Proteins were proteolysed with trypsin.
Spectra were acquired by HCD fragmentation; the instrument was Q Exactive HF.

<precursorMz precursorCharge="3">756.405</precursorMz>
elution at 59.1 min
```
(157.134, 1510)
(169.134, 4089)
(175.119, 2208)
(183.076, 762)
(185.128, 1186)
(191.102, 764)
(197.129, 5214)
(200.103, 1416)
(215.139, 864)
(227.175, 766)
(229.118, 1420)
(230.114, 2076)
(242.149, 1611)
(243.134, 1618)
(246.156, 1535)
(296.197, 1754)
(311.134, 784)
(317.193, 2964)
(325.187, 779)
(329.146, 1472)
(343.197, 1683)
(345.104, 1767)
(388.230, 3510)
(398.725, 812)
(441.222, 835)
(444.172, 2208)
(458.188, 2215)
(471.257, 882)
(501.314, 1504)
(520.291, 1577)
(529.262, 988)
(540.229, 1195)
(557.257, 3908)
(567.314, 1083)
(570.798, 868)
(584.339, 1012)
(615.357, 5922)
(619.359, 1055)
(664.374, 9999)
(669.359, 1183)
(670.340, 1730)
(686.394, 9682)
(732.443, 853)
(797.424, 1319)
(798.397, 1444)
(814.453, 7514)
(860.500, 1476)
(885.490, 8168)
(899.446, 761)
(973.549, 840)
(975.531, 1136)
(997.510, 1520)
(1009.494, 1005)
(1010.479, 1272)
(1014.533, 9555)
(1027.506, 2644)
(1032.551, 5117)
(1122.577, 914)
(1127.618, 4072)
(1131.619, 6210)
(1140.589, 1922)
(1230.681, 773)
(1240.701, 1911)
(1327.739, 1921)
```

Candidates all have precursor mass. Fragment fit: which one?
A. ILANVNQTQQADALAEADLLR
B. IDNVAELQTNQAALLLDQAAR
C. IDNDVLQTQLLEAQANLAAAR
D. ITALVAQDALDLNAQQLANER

Option C.

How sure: very strong
Peak identities: {"internal-LA-28": 157.134, "y1": 175.119, "internal-LA": 185.128, "internal-AQ": 200.103, "internal-LE-28": 215.139, "internal-LL": 227.175, "b2": 229.118, "internal-QT": 230.114, "internal-LQ": 242.149, "internal-LE": 243.134, "y2": 246.156, "y3": 317.193, "internal-LQT-18": 325.187, "internal-NDV": 329.146, "internal-LQT": 343.197, "internal-DND": 345.104, "y4": 388.230, "internal-DNDV": 444.172, "b4": 458.188, "internal-LQTQ": 471.257, "y5": 501.314, "a5": 529.262, "b5-17": 540.229, "b5": 557.257, "y6": 615.357, "b6": 670.340, "y7": 686.394, "y8-17": 797.424, "b7": 798.397, "y8": 814.453, "y9": 885.490, "b8": 899.446, "y10-17": 997.510, "b9-18": 1009.494, "b9-17": 1010.479, "y10": 1014.533, "b9": 1027.506, "b10-18": 1122.577, "y11": 1127.618, "b10": 1140.589, "y12": 1240.701}